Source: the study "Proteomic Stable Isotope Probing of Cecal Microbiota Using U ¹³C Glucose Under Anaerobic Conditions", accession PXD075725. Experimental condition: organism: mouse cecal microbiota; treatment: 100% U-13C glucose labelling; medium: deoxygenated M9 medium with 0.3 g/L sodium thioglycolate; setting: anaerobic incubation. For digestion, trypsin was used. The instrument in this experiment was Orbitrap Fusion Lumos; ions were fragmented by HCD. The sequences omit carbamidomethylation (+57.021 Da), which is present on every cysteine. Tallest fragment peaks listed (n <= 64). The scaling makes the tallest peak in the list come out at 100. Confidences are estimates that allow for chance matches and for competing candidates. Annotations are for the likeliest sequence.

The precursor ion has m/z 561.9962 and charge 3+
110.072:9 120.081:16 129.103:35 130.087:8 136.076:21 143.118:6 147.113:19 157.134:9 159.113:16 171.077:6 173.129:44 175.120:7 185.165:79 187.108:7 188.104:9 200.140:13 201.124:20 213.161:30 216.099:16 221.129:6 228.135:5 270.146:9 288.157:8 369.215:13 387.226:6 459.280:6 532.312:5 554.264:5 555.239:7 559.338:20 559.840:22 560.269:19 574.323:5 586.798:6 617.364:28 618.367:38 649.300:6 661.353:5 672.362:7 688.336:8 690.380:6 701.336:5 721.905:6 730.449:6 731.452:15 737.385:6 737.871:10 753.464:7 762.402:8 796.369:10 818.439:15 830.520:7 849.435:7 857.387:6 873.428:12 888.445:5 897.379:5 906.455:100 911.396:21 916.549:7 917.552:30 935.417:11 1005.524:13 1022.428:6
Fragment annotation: y1 +K = 147.113 | y6 = 690.380 | y8 +GA = 818.439 | y14++ = 721.905 | b7 = 753.464 | y1-H2O = 129.103 | y1-NH3 = 130.087 | y3-NH3++ = 187.108
Top candidate: KIVINQGLGAATQDKK (90%)
Modifications: none
Formula: C73H130N22O23
Calculated mass: 1682.9679 Da
Precursor mass error: -0.7 ppm
Share of listed intensity explained: 11%
Precursor neutral mass: 1682.967 Da
Order taken from the database: K1-I2, V3-G7, G9-A10, A11-K15